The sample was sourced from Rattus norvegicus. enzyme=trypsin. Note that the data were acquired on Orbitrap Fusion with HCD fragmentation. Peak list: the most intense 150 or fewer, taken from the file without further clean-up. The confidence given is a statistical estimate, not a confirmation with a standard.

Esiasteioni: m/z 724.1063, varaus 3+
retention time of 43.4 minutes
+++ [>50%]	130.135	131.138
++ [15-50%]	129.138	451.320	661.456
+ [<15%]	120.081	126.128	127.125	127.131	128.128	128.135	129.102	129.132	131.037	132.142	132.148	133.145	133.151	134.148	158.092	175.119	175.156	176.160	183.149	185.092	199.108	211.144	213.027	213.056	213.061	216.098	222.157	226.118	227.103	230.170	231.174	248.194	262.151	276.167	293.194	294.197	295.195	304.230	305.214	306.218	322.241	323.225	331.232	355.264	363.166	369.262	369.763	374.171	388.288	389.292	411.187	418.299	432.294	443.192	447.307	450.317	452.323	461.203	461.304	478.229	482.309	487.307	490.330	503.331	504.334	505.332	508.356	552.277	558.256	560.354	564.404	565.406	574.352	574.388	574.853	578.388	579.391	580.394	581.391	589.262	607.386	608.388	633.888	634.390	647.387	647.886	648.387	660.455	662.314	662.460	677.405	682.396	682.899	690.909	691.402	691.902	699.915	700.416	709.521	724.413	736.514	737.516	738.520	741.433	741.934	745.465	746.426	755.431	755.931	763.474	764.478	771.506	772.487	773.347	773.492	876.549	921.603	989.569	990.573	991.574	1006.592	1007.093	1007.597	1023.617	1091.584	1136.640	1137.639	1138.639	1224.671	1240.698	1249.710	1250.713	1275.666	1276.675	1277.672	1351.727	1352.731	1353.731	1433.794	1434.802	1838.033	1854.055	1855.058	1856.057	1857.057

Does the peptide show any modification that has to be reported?
Yes. Mods: a TMTpro tag on the N-terminus, a TMTpro tag on K1 and a TMTpro tag on K11.

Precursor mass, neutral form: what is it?
From (m/z − 1.00728) × 3 we get 2169.297 Da.

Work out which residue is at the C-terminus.
Lysine, K.

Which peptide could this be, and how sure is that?
#1 [TMTpro]-K[TMTpro]PSPEFSQPLK[TMTpro] [99%]

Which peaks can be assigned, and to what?
mz,ion
451.320,y1
564.404,y2
661.456,y3
331.232,y3^2
876.549,y5
1023.617,y6
1249.710,y8
1433.794,y10
737.516,b1
369.262,b1^2
921.603,b3
461.304,b3^2
574.352,b5^2
647.886,b6^2
691.402,b7^2
755.431,b8^2
771.506,y4-H2O
772.487,y4-NH3
1006.592,y6-NH3
682.396,b7-H2O^2
746.426,b8-H2O^2
709.521,a1
183.149,internal PL-CO
185.092,internal PS
199.108,internal PE-CO
211.144,internal PL
216.098,internal SQ
226.118,internal QP
227.103,internal PE
363.166,internal FSQ
374.171,internal PEF
411.187,internal PSPE
461.203,internal SPEF
558.256,internal PSPEF
589.262,internal PEFSQ
120.081,immonium F
305.214,cleaved tag
126.128,tag reporter
127.125,tag reporter
127.131,tag reporter
128.128,tag reporter
128.135,tag reporter
129.132,tag reporter
129.138,tag reporter
130.135,tag reporter
131.138,tag reporter
132.142,tag reporter
132.148,tag reporter
133.145,tag reporter
133.151,tag reporter
134.148,tag reporter
306.218,cleaved tag M+1
369.763,b1^2 M+1
452.323,y1 M+1
565.406,y2 M+1
574.853,b5^2 M+1
648.387,b6^2 M+1
662.460,y3 M+1
682.899,b7-H2O^2 M+1
691.902,b7^2 M+1
738.520,b1 M+1
755.931,b8^2 M+1
773.492,y4-NH3 M+1
1007.597,y6-NH3 M+1
1250.713,y8 M+1
1434.802,y10 M+1

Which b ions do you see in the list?
b1, b3, b5, b6, b7 and b8.

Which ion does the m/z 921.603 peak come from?
Ion: b3. m/z: 921.603. Corresponds to the first 3 residues (KPS), charge 1+.